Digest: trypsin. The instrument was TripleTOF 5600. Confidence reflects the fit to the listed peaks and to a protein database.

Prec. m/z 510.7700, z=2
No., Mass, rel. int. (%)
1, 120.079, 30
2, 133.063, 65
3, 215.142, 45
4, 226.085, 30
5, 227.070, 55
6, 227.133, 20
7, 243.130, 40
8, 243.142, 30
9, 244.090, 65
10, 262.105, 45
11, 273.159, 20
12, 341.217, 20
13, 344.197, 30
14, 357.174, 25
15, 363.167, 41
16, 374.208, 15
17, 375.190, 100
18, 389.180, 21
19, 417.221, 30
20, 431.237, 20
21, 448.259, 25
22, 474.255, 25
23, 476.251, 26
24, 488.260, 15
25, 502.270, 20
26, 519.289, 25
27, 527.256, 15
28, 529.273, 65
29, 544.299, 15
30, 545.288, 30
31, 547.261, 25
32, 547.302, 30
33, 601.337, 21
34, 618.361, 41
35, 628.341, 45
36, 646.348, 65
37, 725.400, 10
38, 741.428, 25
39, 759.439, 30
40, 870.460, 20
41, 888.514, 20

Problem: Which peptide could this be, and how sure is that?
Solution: TGFGLAVLEN (confidence 99%)

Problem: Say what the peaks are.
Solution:
Imm-F: 120.079
y1: 133.063
LE-CO internal: 215.142
LE internal: 243.130
y2-H2O: 244.090
y2: 262.105
GLAV internal: 341.217
y3-H2O: 357.174
b4: 363.167
y3: 375.190
a5: 448.259
y4: 474.255
b5: 476.251
precursor-NH3²⁺: 502.270
a6: 519.289
b6-H2O: 529.273
y5: 545.288
b6: 547.302
a7: 618.361
b7-H2O: 628.341
b7: 646.348
b8-H2O: 741.428
b8: 759.439
b9-H2O: 870.460

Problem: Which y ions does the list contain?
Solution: y1, y2, y3, y4 and y5.

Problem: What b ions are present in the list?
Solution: b4, b5, b6, b7 and b8.

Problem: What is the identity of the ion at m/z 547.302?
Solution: The m/z 547.302 peak is b6, meaning the first 6 residues (TGFGLA), charge 1+.